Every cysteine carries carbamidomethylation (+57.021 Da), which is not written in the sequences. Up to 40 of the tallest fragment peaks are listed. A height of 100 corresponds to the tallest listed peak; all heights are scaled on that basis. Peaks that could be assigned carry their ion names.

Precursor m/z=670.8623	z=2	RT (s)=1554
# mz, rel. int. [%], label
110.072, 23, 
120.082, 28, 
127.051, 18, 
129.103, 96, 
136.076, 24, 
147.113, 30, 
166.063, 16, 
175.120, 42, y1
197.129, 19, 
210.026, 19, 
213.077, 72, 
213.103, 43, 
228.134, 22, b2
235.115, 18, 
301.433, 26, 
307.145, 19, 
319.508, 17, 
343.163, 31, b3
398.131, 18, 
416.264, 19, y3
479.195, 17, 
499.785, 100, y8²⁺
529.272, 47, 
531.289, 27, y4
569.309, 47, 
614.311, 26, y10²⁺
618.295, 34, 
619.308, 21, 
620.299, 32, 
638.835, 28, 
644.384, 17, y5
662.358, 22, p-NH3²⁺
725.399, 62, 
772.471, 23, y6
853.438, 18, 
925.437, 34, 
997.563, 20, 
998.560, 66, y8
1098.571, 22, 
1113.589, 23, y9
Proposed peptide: INDPEKLDQIR (confidence 99%)
Modified residues: none
Calculated monoisotopic mass: 1339.7096 Da
Intensity explained: 33%
Backbone bonds with an ion: 8 of 10

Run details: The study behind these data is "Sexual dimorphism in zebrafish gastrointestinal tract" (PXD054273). Sample source (organism): Danio rerio. Experimental condition: material: gastrointestinal tract. The peptides result from digestion with trypsin. Peptides were fragmented with HCD and the spectra were recorded on Q Exactive HF.